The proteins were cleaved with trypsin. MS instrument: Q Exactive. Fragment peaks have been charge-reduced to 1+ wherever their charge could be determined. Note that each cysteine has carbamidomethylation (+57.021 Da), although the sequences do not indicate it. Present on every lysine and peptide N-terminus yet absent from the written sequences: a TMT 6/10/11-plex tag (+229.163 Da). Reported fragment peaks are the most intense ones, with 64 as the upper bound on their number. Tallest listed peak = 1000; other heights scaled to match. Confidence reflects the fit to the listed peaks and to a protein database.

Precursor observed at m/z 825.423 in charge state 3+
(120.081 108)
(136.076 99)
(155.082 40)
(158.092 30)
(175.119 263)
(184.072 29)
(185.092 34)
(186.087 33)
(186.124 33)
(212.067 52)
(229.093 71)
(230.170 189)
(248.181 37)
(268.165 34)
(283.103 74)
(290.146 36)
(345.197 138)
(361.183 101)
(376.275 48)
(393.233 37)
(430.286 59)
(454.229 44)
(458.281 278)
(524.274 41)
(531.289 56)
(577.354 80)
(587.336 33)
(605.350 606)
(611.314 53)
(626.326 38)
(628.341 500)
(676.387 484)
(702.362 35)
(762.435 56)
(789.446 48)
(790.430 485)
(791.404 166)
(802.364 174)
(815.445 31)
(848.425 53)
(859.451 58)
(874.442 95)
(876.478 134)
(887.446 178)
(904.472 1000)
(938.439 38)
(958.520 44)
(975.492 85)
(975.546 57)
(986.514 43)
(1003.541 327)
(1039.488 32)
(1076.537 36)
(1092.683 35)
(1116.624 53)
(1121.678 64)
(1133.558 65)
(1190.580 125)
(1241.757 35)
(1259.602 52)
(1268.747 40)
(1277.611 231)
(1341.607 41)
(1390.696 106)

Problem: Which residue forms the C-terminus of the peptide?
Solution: R, arginine.

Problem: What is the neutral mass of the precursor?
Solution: (m/z − 1.00728) × 3 = 2473.247 Da.

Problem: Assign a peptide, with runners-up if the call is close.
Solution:
1. DLFANIVMSGGTTM(ox)YPGIADR, probability 0.90

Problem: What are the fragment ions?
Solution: 605.350 b3, 628.341 y6, 790.430 b5, 676.387 b4, 458.281 b2, 175.119 y1, 1277.611 y13-64, 230.170 whole tag, 791.404 y7, 345.197 b1, 1190.580 y12-64, 120.081 imm. F, 361.183 y3, 136.076 imm. Y, 874.442 y8-64, 975.492 y9-64, 577.354 a3, 1133.558 y11-64, 430.286 a2, 531.289 y5, 762.435 a5, 611.314 y6-17, 454.229 int PGIAD, 1341.607 y13, 155.082 int PG, 938.439 y8, 290.146 y2, 1076.537 y10-64, 268.165 int PGI, 186.087 int AN, 587.336 b3-18, 1039.488 y9, 158.092 y1-17

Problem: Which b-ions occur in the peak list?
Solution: b1, b2, b3, b4 and b5.

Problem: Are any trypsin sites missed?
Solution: Zero.